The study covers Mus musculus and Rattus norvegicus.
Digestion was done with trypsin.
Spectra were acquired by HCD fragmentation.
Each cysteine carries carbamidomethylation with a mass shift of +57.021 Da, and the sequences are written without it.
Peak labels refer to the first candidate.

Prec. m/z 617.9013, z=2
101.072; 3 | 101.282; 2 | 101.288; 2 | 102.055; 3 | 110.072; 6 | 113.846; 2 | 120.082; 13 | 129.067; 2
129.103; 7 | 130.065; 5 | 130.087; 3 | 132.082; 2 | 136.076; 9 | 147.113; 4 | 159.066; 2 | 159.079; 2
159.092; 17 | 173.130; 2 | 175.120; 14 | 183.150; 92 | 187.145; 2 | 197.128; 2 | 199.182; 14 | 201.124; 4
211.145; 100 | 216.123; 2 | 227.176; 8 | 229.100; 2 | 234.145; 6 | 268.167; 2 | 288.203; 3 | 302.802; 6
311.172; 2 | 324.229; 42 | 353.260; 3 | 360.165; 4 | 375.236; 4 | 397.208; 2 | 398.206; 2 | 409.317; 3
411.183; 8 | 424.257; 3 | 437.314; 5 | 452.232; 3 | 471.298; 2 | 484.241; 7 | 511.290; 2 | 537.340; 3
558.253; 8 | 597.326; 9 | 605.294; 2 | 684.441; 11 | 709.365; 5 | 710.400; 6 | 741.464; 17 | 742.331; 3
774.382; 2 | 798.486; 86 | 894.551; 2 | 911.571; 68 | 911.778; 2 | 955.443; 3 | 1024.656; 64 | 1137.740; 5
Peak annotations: internal-IS-28 = 173.13, y1 = 175.12, a2 = 183.15, internal-PV = 197.13, internal-II-28 = 199.18, internal-IS = 201.12, b2 = 211.15, internal-II = 227.18, y2 = 288.20, internal-GGPV = 311.17, b3 = 324.23, y3 = 375.24, a4 = 409.32, b4 = 437.31, y4-17 = 471.30, y6 = 684.44, y7 = 741.46, y8 = 798.49, y9-17 = 894.55, y9 = 911.57, y10 = 1024.66, y11 = 1137.74
Rank 1: PIILGGPVISLR [almost certain, 99%]
Modifications: none; Elemental formula: C58H103N15O14; Theoretical neutral mass: 1233.7809 Da; Error: +5.8 ppm; Matched intensity: 75%; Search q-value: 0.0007; Neutral mass: 1233.788 Da; Peptide ends: one end was not made by the enzyme; Order not shown by the fragments: P7-I9